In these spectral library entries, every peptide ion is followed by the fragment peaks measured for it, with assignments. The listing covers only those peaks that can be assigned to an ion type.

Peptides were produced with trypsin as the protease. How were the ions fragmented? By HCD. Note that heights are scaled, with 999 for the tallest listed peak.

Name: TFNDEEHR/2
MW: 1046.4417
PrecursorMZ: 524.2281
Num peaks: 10
87.055 89 imm N
175.119 225 y1
221.128 999 a2
249.122 99 b2
312.176 138 y2
400.170 140 y6^2
473.709 124 y7^2
570.260 176 y4
685.292 145 y5
799.334 843 y6
Estimated confidence: 99%

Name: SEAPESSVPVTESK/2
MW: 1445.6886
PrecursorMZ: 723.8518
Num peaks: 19
129.102 67 y1-H2O
147.113 69 y1
189.087 151 a2
199.107 156 int PE-CO
217.081 485 b2
227.102 263 int PE
234.143 162 y2
288.119 208 b3
314.135 91 int PES
464.240 184 y4
571.293 148 y11-H2O^2
580.297 999 y11^2
615.816 249 y12^2
660.356 892 y6
759.430 112 y7
846.456 197 y8
933.491 542 y9
1062.532 214 y10
1159.581 434 y11
Estimated confidence: 99%